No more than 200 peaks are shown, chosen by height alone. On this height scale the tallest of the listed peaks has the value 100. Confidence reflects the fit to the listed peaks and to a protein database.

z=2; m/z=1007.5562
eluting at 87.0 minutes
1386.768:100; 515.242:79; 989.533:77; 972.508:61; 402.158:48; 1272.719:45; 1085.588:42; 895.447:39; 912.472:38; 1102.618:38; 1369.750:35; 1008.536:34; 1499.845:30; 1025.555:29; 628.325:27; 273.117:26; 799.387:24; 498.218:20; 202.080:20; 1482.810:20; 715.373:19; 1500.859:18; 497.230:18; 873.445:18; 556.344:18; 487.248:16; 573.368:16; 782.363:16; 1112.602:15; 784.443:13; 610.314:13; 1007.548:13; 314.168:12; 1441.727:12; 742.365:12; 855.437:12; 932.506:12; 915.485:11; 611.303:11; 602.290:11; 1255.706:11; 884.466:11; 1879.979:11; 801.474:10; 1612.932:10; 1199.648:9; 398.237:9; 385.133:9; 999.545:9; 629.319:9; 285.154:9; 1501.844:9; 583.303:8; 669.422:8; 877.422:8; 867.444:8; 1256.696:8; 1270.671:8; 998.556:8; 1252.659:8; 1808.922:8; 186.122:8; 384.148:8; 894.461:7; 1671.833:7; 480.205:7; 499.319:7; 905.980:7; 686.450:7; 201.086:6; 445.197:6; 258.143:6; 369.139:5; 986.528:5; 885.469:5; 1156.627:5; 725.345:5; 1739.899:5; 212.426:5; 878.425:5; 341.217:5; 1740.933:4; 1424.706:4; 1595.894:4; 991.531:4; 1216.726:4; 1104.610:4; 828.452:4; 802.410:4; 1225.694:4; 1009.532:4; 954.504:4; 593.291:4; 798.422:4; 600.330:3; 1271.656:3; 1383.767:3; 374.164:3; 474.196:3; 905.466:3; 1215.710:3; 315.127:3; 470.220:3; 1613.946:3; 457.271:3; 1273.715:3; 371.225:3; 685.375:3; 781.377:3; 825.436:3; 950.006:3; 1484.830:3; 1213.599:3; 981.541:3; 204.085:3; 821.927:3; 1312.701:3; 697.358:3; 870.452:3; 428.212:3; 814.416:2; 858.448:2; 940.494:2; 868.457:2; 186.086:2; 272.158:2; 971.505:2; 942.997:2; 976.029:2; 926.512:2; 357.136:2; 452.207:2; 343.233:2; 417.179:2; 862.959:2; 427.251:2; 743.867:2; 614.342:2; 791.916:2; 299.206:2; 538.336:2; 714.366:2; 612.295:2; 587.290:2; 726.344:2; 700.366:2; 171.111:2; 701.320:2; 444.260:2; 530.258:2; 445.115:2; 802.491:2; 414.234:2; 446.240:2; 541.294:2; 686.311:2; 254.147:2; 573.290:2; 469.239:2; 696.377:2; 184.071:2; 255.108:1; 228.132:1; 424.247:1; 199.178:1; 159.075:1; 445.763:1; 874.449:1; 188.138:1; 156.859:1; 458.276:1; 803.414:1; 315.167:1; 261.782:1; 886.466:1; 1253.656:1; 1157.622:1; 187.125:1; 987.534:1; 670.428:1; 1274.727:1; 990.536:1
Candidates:
- SNAELINGLIGMDLGKLSAV-[Amidated] (confidence 98%)
Modifications: amidation on the C-terminus; Formula: C87H152N24O28S; Backbone bonds with an ion: 14 of 19; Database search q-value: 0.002; Stretches of unproven order: S1-N2, G15-S18, A19-V20
Interpreted peaks: 188.138 y2 +AV-[Amidated] | 573.368 y6 | 686.450 y7 +L | 801.474 y8 +D | 932.506 y9 +M | 989.533 y10 +G | 1102.618 y11 +I | 1215.710 y12 +L | 1272.719 y13 +G | 1386.768 y14 +N | 1499.845 y15 +I | 1612.932 y16 +L | 202.080 b2 +SN | 273.117 b3 +A | 402.158 b4 +E | 515.242 b5 +L | 628.325 b6 +I | 742.365 b7 +N | 799.387 b8 +G | 912.472 b9 +L | 1025.555 b10 +I | 1441.727 b14 | 499.319 y5-NH3 | 556.344 y6-NH3 | 669.422 y7-NH3 | 784.443 y8-NH3 | 915.485 y9-NH3 | 972.508 y10-NH3 | 1085.588 y11-NH3 | 1255.706 y13-NH3 | 1369.750 y14-NH3 | 685.375 y14-NH3^2 | 1482.810 y15-NH3 | 1595.894 y16-NH3 | 184.071 b2-H2O | 255.108 b3-H2O | 384.148 b4-H2O | 385.133 b4-NH3 | 497.230 b5-H2O | 498.218 b5-NH3 | 610.314 b6-H2O | 611.303 b6-NH3 | 725.345 b7-NH3 | 781.377 b8-H2O | 782.363 b8-NH3 | 894.461 b9-H2O | 895.447 b9-NH3 | 1424.706 b14-NH3 | 905.466 b18-NH3^2 | 1879.979 b19-H2O | 940.494 b19-H2O^2 | 374.164 a4 | 487.248 a5 | 600.330 a6 | 1007.548 prec^2 | 159.075 SA internal | 171.111 GL internal | 186.086 NA internal | 186.122 GK internal | 201.086 AE internal | 228.132 IN internal | 254.147 LSA-H2O internal | 272.158 LSA internal | 285.154 ING internal | 299.206 LGK internal | 314.168 AEL internal | 315.127 NAE internal | 341.217 LIN internal | 398.237 LING internal | 414.234 DLGK internal | 417.179 IGMD internal | 427.251 AELI internal | 428.212 NAEL internal | 187.125 GK internal isotope | 670.428 y7-NH3 isotope | 726.344 b7-NH3 isotope | 990.536 y10 isotope | 1273.715 y13 isotope | 1274.727 y13 2nd isotope | 1500.859 y15 isotope | 1613.946 y16 isotope

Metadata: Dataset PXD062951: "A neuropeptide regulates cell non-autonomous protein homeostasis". Taxon: Caenorhabditis elegans. Sample details: material: whole worms (adult hermaphrodites); time: day 2 of adulthood; medium: liquid culture with E. coli OP50; extract: methanol/water/acetic acid peptide extract, delipidated, size-excluded, C18 desalted. A protease was not used on the sample before the peptides were measured. Mass spectrometer: Q Exactive.